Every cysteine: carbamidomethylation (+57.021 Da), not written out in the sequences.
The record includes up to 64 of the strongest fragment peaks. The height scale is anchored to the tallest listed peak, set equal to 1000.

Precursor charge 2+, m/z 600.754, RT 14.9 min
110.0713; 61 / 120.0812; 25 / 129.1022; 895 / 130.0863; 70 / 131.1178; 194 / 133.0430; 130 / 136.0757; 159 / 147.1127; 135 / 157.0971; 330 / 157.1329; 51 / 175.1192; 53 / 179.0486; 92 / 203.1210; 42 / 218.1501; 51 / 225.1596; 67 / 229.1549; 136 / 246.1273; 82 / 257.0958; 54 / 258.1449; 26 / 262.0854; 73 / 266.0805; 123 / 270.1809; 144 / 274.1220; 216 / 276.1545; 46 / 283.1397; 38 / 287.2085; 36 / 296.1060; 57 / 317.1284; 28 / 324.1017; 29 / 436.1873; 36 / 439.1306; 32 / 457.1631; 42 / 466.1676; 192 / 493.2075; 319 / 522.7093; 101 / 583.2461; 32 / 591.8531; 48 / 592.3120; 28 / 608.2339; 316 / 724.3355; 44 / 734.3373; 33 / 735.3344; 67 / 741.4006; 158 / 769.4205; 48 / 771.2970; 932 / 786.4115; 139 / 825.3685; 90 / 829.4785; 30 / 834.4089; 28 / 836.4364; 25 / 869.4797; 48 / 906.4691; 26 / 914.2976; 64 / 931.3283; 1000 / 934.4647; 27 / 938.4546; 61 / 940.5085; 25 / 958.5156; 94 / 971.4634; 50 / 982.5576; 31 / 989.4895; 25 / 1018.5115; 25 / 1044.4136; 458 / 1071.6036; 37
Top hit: GVLCYDGCEK
Estimated probability: 99%
PTMs: only the fixed ones | Theoretical neutral mass: 1199.4951 Da | Explained intensity: 71% | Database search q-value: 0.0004 | Specificity: one end was not made by the enzyme
Annotation: a2 = 129.1022, y1-NH3 = 130.0863, imm. C(cam) = 133.0430, imm. Y = 136.0757, y1 = 147.1127, b2 = 157.0971, int LC-CO = 246.1273, y2-H2O = 258.1449, b3 = 270.1809, int LC = 274.1220, y2 = 276.1545, y5-NH3(2+) = 296.1060, int CY = 324.1017, y3 = 436.1873, int CYD = 439.1306, y7-H2O(2+) = 457.1631, y7(2+) = 466.1676, y4 = 493.2075, y8(2+) = 522.7093, y5 = 608.2339, y6 = 771.2970, y7-NH3 = 914.2976, y7 = 931.3283, y8 = 1044.4136

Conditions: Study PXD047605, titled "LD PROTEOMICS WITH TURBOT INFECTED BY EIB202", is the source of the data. Sample source (organism): Scophthalmus maximus. The sample: material: liver lipid droplets; time: 48 hours post-injection; treatment: PBS injection (control). Digestion enzyme: trypsin. Spectra were acquired by HCD fragmentation; the instrument was Q Exactive HF.